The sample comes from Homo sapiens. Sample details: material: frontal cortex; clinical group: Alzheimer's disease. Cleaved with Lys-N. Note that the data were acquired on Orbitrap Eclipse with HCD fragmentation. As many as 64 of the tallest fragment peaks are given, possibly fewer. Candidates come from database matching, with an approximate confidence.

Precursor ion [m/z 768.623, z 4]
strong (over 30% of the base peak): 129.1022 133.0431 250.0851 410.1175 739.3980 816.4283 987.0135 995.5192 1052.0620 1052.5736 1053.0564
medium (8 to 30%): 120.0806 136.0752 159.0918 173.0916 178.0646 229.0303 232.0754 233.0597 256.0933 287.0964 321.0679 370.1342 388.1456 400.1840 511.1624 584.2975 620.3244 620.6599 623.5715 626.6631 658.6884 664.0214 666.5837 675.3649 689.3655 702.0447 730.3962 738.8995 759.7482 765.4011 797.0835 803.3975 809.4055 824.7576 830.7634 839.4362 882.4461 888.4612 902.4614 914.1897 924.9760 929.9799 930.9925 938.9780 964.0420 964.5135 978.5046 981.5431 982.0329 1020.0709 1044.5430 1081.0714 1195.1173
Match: KALM(+15.99)DEVVKATSRGC(+57.02)ITIIGGGDTATC(+57.02)C(+57.02)A
Certainty: 0.90
PTMs: oxidation on M4, carbamidomethylation on C15, carbamidomethylation on C27 and carbamidomethylation on C28
Elemental formula: C124H215N37O45S4
Calculated mass: 3070.4556 Da
Cleavages seen: 11 of 28
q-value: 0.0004
Protein: Phosphoglycerate kinase 1 (PGK1, P00558)
Taxon: Homo sapiens
Fragment annotation: 133.0431 [imm. C(cam)]; 232.0754 [y2-18]; 250.0851 [y2]; 287.0964 [internal GGGD]; 410.1175 [y3]; 511.1624 [y4]; 664.0214 [b18^3]; 739.3980 [b7-64]; 797.0835 [b23^3]; 803.3975 [b7]; 830.7634 [b24^3]; 888.4612 [b16^2]; 902.4614 [b8]; 929.9799 [b17-18^2]; 938.9780 [b17^2]; 987.0135 [b18-17^2]; 995.5192 [b18^2]; 1052.0620 [b19^2]; 1195.1173 [b23^2]